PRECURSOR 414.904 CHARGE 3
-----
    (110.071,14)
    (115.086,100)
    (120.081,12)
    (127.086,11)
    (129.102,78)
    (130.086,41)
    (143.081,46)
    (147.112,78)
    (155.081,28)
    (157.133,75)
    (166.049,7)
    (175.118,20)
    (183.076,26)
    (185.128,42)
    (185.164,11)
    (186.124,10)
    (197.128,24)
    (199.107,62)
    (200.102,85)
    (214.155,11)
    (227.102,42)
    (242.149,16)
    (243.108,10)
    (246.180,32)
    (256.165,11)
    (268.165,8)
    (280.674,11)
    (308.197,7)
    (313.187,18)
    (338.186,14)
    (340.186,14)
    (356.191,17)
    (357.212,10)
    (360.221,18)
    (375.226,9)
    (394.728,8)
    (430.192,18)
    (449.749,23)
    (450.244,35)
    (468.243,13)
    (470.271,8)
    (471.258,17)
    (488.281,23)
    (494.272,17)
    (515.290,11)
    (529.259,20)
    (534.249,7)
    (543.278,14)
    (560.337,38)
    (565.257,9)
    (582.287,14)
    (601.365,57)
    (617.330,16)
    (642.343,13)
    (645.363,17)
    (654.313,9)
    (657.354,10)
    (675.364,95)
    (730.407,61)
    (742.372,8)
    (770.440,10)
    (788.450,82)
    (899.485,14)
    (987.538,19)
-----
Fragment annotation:
y1+	147.112
y2+	246.180
y3+	375.226
y5+	560.337
y5++	280.674
y6+	675.364
y6++	338.186
y7+	788.450
y7++	394.728
y9+	987.538
y9++	494.272
b2+	143.081
b3+	256.165
y1-H2O+	129.102
y1-NH3+	130.086
y3-H2O+	357.212
y6-H2O+	657.354
y7-H2O+	770.440
y8-NH3+	899.485
y8-H2O++	449.749
y8-NH3++	450.244
a2+	115.086
internal AI-CO	157.133
internal AI	185.128
internal GK	186.124
internal AQ	200.102
internal QL-CO	214.155
internal QL	242.149
internal IAQ	313.187
internal N[+0.9840]GKE	430.192
Candidate sequences:
1. AAIAQLN[+0.9840]GKEVK	almost certain
Chemical formula: C54H95N15O18 | Monoisotopic mass: 1241.6980 Da | Matched intensity: 62% | Bond coverage: 8 of 11 | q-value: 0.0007

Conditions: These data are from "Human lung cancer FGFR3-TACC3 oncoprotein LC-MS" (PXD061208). Taxonomy: Homo sapiens. Recorded for this sample: strain: A549; material: cell lysate immunoprecipitate; genotype: FGFR3 overexpression; extract: anti-FLAG immunoprecipitation. Cleaved with trypsin. Instrument: Orbitrap Exploris 480 (fragmentation by HCD).